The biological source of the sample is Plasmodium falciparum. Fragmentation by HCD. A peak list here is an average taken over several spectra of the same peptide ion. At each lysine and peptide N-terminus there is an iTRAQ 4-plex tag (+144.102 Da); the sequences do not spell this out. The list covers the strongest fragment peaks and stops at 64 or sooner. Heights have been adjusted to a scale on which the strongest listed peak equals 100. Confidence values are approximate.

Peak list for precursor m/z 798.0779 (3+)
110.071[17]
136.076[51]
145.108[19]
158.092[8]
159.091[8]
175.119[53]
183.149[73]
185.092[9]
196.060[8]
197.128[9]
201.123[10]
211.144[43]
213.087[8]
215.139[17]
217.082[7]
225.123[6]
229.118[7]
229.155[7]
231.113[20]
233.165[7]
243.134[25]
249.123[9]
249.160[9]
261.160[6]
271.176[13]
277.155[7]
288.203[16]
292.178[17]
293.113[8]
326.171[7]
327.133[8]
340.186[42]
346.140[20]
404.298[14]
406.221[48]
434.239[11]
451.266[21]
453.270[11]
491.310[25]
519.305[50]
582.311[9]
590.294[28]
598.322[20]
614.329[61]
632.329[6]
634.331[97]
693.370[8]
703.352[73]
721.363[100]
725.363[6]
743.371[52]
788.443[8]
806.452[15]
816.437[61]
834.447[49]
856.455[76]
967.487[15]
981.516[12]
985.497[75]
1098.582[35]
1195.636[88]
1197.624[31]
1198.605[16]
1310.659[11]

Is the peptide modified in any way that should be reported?
No modifications to list.

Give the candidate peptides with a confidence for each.
FNIDSLFTDPLELEYYLR
How sure: 0.99
Not ruled out: -

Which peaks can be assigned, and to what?
136.076 (imm Y), 145.108 (intact tag), 158.092 (y1-NH3+), 175.119 (y1+), 183.149 (int(PL-CO)), 185.092 (int(DP-CO)), 201.123 (int(SL)), 211.144 (int(PL)), 213.087 (int(DP)), 215.139 (int(LE-CO)), 217.082 (int(TD)), 225.123 (int(LE-H2O)), 229.118 (int(ID)), 231.113 (int(FT-H2O)), 233.165 (int(LF-CO)), 243.134 (int(LE)), 249.123 (int(FT)), 249.160 (int(YL-CO)), 261.160 (int(LF)), 271.176 (y2-NH3+), 277.155 (int(YL)), 288.203 (y2+), 292.178 (b1+), 293.113 (int(EY)), 326.171 (int(DPL)), 327.133 (int(YY)), 340.186 (int(PLE)), 406.221 (b2+), 434.239 (y3-NH3+), 451.266 (y3+), 453.270 (int(PLEL)), 491.310 (a3+), 519.305 (b3+), 582.311 (int(PLELE)), 598.322 (y9++), 614.329 (y4+), 634.331 (b4+), 693.370 (a5+), 703.352 (b5-H2O+), 721.363 (b5+), 725.363 (y5-H2O+), 743.371 (y5+), 806.452 (a6+), 816.437 (b6-H2O+), 834.447 (b6+), 856.455 (y6+), 967.487 (y7-H2O+), 981.516 (b7+), 985.497 (y7+), 1098.582 (y8+), 1195.636 (y9+), 1310.659 (y10+)

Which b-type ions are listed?
b1, b2, b3, b4, b5, b6 and b7.